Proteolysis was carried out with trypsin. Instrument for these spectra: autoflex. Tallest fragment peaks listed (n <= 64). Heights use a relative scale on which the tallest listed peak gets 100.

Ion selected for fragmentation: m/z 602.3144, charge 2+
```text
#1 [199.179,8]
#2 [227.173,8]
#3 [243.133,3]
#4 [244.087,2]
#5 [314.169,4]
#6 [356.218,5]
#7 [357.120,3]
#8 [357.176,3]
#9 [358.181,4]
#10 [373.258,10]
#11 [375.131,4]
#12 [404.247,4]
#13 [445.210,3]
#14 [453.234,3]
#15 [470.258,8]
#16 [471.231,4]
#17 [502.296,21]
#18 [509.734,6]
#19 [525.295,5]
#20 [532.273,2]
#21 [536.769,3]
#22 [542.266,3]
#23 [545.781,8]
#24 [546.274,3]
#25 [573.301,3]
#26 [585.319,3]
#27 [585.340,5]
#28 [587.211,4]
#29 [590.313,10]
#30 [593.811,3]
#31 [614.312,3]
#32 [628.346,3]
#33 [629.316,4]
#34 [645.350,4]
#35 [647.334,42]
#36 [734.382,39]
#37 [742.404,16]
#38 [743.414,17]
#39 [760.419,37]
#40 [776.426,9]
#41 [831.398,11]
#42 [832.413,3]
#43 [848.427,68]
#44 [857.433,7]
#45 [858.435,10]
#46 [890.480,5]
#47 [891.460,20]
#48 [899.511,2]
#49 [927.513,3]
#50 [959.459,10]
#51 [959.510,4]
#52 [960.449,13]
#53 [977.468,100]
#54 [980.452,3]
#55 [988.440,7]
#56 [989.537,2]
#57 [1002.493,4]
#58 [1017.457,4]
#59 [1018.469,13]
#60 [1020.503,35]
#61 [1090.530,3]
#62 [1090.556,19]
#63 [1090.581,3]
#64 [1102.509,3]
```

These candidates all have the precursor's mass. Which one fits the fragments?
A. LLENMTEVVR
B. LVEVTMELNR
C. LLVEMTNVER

Option A, LLENMTEVVR. How many b and y ions does each candidate match? 11 for A, 2 for B and 4 for C.

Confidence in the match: 99%
What each peak is: y8 = 977.468 | y7 = 848.427 | y6 = 734.382 | y4 = 502.296 | y9 = 1090.556 | y8-NH3 = 960.449 | b7 = 831.398 | y3 = 373.258 | y8-H2O = 959.459 | b2 = 227.173 | b4 = 470.258 | a2 = 199.179 | y9^2 = 545.781 | y5-H2O = 585.340 | b3 = 356.218 | int. ENM = 375.131 | b4-NH3 = 453.234 | int. LEN = 357.176 | parent-NH3^2 = 593.811 | y9-H2O^2 = 536.769 | int. LE = 243.133 | int. ENM-H2O = 357.120
Another precursor seems to contribute: AIEMLGGELGSK, 2+, precursor 602.81. Ions: b3 = 314.169 | y4 = 404.247 | b4 = 445.210 | y6 = 590.313 | y7 = 647.334 | y8 = 760.419 | y9 = 891.460 | y10 = 1020.503